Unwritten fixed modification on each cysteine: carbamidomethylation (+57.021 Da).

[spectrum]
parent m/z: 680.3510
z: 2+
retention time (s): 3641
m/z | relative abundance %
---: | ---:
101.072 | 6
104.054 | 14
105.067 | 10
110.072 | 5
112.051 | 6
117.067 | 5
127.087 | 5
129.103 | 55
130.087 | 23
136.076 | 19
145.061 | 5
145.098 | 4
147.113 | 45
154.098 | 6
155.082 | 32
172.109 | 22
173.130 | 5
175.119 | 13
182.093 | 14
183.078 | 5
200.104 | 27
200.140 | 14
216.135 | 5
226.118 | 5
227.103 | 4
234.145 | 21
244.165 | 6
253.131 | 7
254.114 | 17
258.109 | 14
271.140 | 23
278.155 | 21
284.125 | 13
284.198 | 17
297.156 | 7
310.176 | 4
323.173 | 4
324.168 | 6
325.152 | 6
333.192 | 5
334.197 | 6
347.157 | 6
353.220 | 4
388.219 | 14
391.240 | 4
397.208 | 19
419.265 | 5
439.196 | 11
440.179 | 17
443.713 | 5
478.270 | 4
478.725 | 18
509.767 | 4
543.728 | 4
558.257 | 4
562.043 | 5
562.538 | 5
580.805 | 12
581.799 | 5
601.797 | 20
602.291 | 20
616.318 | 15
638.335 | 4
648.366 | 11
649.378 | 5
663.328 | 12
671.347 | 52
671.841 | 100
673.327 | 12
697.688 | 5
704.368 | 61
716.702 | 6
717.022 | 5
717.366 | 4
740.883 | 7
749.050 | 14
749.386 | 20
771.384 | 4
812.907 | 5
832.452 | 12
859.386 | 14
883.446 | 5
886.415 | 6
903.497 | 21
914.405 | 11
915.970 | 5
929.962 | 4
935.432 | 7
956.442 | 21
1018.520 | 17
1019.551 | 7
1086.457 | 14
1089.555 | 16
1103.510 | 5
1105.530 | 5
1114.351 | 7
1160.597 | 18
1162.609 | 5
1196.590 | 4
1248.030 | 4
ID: QAAADAKPESLMK
P(correct): 0.99
Modifications: none; Theoretical neutral mass: 1358.6864 Da; Precursor mass error: +0.8 ppm; Intensity explained: 55%; Source protein: Intraflagellar transport protein 81 homolog (IFT81, Q8WYA0); Residues whose order the peaks leave open: P8-E9
Ion assignments: y1 147.113, y2 278.155, y3 391.240, y4 478.270, y6 704.368, y7 832.452, y8 903.497, y9 1018.520, y9(2+) 509.767, y10 1089.555, y11 1160.597, y11(2+) 580.805, y12(2+) 616.318, b2 200.104, b3 271.140, y1-H2O 129.103, y1-NH3 130.087, b2-H2O 182.093, b2-NH3 183.078, b3-H2O 253.131, b3-NH3 254.114, b4-H2O 324.168, b4-NH3 325.152, b5-H2O 439.196, b5-NH3 440.179, b7-H2O 638.335, a1 101.072, a2 172.109, precursor-H2O(2+) 671.347, precursor-NH3(2+) 671.841, int(AK) 200.140, int(PE) 227.103, int(AAD) 258.109, int(PESLM) 558.257, imm. M 104.054

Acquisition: Material from Homo sapiens was analysed. Sample details: material: cells; extract: HLA class I bound peptides (immunoprecipitation); fraction: SCX fraction 1. Dissociation method: HCD.